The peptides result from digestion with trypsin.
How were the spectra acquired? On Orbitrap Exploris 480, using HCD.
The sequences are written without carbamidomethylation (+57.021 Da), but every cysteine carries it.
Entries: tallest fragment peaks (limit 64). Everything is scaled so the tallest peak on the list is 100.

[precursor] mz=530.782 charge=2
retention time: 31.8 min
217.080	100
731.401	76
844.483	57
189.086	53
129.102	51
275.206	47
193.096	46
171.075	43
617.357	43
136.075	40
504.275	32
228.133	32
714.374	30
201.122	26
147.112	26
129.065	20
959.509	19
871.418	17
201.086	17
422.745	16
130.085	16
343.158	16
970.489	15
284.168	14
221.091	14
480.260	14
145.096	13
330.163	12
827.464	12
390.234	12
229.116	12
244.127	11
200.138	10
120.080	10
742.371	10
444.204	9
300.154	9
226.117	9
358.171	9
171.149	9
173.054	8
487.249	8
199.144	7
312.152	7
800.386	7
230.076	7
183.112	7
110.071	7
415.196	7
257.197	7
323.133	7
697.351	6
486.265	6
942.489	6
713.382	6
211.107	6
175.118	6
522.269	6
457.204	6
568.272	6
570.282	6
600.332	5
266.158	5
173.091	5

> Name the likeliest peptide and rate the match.
TDLNLNDKK [99%]

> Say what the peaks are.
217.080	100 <b2>
731.401	76 <y6>
844.483	57 <y7>
189.086	53 <a2>
129.102	51 <y1-H2O>
275.206	47 <y2>
193.096	46 <?>
171.075	43 <?>
617.357	43 <y5>
136.075	40 <?>
504.275	32 <y4>
228.133	32 <internal LN>
714.374	30 <y6-NH3>
201.122	26 <internal DL-CO>
147.112	26 <y1>
129.065	20 <?>
959.509	19 <y8>
871.418	17 <?>
201.086	17 <?>
422.745	16 <y7++>
130.085	16 <y1-NH3>
343.158	16 <internal DLN>
970.489	15 <?>
284.168	14 <?>
221.091	14 <?>
480.260	14 <y8++>
145.096	13 <?>
330.163	12 <b3>
827.464	12 <y7-NH3>
390.234	12 <y3>
229.116	12 <internal DL>
244.127	11 <y4-NH3++>
200.138	10 <internal LN-CO>
120.080	10 <?>
742.371	10 <?>
444.204	9 <b4>
300.154	9 <?>
226.117	9 <?>
358.171	9 <internal NDK>
171.149	9 <?>
173.054	8 <?>
487.249	8 <y4-NH3>
199.144	7 <?>
312.152	7 <b3-H2O>
800.386	7 <?>
230.076	7 <internal ND>
183.112	7 <?>
110.071	7 <?>
415.196	7 <?>
257.197	7 <y2-H2O>
323.133	7 <?>
697.351	6 <?>
486.265	6 <y4-H2O>
942.489	6 <y8-NH3>
713.382	6 <?>
211.107	6 <?>
175.118	6 <?>
522.269	6 <prec-NH3++>
457.204	6 <internal NLND>
568.272	6 <?>
570.282	6 <?>
600.332	5 <y5-NH3>
266.158	5 <?>
173.091	5 <?>

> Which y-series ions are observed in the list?
y1, y2, y3, y4, y5, y6, y7 and y8.

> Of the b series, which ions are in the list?
b2, b3 and b4.